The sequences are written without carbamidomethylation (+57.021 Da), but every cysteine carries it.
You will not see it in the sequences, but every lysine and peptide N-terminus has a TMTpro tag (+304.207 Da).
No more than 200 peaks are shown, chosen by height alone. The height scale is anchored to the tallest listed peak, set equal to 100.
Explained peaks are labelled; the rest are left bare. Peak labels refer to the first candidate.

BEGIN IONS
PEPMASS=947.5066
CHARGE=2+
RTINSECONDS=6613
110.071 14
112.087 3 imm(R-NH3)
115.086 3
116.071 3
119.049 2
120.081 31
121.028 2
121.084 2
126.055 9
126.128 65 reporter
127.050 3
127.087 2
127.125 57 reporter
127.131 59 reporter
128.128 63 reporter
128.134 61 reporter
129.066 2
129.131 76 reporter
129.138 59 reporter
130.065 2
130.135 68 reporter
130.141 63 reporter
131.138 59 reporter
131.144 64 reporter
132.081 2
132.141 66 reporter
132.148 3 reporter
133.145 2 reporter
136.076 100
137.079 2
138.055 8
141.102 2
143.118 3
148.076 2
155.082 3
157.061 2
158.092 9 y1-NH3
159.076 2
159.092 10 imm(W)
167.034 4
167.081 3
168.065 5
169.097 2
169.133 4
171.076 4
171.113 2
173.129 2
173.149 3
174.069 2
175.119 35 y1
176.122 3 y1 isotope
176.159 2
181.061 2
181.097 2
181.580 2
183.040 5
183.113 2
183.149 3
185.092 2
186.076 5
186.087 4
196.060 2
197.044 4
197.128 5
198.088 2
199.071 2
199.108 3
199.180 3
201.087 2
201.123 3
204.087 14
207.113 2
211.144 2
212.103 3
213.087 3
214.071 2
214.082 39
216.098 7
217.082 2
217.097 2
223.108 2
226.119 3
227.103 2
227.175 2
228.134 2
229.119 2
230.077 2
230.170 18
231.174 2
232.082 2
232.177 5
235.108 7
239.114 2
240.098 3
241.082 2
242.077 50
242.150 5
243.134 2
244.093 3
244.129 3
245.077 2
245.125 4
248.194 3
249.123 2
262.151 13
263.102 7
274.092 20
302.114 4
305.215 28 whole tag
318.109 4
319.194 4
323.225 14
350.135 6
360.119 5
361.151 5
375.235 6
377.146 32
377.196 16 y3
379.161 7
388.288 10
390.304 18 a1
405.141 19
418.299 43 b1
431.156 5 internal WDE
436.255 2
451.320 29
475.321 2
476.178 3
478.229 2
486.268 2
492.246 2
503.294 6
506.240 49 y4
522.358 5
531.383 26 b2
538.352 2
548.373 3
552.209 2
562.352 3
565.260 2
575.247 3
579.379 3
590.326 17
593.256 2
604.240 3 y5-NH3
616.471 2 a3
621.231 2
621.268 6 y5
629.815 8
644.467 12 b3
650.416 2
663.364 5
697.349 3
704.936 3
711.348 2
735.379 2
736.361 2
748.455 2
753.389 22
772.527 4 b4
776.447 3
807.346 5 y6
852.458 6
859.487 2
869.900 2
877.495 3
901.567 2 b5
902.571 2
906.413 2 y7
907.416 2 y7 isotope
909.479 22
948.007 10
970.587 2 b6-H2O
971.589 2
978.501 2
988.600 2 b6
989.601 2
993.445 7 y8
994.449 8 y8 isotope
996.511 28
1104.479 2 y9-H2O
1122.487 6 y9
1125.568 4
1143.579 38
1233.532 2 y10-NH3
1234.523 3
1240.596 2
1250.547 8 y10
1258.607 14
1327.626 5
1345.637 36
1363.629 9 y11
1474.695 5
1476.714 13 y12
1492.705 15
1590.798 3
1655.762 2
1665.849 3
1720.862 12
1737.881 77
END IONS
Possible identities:
* LLIQESVWDEAMR | 0.99
Formula: C78[13C]7H137N19[15N]2O25S; Calculated mass: 1892.9991 Da; Precursor mass error: -0.2 ppm; Intensity explained: 50%; Bond coverage: 11 of 12; Observed mass: 1892.999 Da; Order taken from the database: A11-M12

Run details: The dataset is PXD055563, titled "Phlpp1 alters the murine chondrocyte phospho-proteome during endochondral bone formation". Organism of origin: Mus musculus. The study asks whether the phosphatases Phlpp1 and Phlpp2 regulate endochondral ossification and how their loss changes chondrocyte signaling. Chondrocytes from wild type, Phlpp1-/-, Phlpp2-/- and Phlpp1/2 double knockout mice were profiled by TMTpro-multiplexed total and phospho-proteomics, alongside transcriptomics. The sample: material: chondrocytes; extract: total protein (unenriched); fraction: 07. Peptides were generated by digestion with trypsin. Acquisition was done on Orbitrap Fusion Lumos.